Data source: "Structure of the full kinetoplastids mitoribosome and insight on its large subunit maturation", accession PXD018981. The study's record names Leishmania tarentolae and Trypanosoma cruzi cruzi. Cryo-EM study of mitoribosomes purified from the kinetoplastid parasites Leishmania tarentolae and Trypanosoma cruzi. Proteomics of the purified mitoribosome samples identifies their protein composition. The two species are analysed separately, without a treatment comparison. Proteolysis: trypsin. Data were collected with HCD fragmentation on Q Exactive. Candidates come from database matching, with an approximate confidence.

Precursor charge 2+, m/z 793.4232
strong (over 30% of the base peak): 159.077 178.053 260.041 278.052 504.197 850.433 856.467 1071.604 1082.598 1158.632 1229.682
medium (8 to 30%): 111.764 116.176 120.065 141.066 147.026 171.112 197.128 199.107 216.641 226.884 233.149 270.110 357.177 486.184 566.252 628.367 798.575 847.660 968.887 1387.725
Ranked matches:
#1 TPSAASSKPAATLMPR	highly likely
Mods: none; Molecular formula: C67H116N20O22S; Theoretical neutral mass: 1584.8294 Da; Mass error: +1.6 ppm; Backbone bonds with an ion: 5 of 15; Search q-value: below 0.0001; Protein: Uncharacterized protein (LtaPh_3011300, A0A640KT38); Neutral mass: 1584.832 Da
Assigned peaks:
856.467: y8
1071.604: y10
1158.632: y11
1229.682: y12
1387.725: y14
171.112: a2
357.177: b4
199.107: b2